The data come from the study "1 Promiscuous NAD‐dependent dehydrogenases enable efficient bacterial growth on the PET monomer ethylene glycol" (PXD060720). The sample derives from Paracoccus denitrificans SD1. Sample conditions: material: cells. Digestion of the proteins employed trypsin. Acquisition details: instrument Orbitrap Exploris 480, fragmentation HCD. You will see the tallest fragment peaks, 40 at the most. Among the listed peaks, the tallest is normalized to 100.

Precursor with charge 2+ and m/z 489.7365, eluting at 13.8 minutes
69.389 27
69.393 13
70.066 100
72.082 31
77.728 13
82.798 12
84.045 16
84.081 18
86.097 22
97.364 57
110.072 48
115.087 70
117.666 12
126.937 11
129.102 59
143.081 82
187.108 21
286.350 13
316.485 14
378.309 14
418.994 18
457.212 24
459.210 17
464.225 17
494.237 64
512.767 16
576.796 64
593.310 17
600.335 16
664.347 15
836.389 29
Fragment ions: 72.082 (imm(V)), 115.087 (a2), 143.081 (b2), 494.237 (y4), 593.310 (y5), 664.347 (y6), 836.389 (y8)
Best candidate: AAGDAVTAM(ox)R (0.90)
Precursor mass error: -1.6 ppm | Matched intensity: 32% | Protein: TRAP dicarboxylate transporter, DctP subunit (Pden_4715, A1BB82) | Organism: Paracoccus denitrificans